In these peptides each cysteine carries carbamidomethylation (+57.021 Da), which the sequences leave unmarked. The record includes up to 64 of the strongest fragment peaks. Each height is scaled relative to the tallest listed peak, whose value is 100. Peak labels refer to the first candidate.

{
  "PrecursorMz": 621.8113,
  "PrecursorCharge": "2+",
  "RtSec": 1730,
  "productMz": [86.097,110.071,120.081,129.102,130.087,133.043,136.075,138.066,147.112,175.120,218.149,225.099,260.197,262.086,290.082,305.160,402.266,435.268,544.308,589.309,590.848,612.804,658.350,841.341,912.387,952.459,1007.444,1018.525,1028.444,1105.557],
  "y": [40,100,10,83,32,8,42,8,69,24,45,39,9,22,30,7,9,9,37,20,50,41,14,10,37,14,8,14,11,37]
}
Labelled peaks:
147.11 y1
218.15 y2
402.27 y4
1018.53 y9
1105.56 y10
225.10 b2
841.34 b7
912.39 b8
129.10 y1-18
130.09 y1-17
1007.44 b9-18
612.80 precursor-18^2
262.09 int CE-28
290.08 int CE
86.10 L/I immonium
110.07 H immonium
133.04 C(cam) immonium
Leading candidate: HSVLCEDAIAK
Chance of being right: 0.99
Elemental formula: C52H87N15O18S
Calculated mass: 1241.6074 Da
Intensity explained: 71%
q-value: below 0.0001
Neutral mass: 1241.608 Da

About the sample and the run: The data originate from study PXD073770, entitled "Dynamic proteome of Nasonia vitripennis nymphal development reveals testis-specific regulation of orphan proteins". The sample under study is from Nasonia vitripennis. Protein digestion was performed with trypsin. Analysis was carried out on Q Exactive HF.